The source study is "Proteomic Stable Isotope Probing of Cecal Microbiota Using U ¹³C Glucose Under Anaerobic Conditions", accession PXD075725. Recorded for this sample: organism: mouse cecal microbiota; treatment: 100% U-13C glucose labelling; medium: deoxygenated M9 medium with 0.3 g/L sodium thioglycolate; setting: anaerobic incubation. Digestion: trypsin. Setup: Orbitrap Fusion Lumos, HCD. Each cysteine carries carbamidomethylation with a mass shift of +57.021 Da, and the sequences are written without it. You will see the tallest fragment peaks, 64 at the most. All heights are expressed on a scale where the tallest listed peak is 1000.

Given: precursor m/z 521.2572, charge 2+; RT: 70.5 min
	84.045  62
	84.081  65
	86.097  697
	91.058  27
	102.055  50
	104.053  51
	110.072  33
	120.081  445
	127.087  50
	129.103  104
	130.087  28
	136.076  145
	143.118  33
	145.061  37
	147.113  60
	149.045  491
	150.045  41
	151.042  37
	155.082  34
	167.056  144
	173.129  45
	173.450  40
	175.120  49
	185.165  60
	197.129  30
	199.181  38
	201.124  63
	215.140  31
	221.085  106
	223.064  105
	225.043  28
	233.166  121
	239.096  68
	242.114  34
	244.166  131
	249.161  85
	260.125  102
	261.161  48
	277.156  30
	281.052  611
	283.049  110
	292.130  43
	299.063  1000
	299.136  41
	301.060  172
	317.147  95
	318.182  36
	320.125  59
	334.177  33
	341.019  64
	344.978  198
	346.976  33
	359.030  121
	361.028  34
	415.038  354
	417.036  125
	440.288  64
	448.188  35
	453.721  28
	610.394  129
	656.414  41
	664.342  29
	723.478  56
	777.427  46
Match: LYGFLMGPSG (confidence 75%)
Neutral mass: 1040.500 Da
Annotated peaks: 260.125: y3, 317.147: y4, 448.188: y5, 277.156: b2, 334.177: b3, 145.061: y2-H2O, 242.114: y3-H2O, 299.136: y4-H2O, 249.161: a2, 318.182: int. GFL, 86.097: immonium L/I, 104.053: immonium M, 120.081: immonium F, 136.076: immonium Y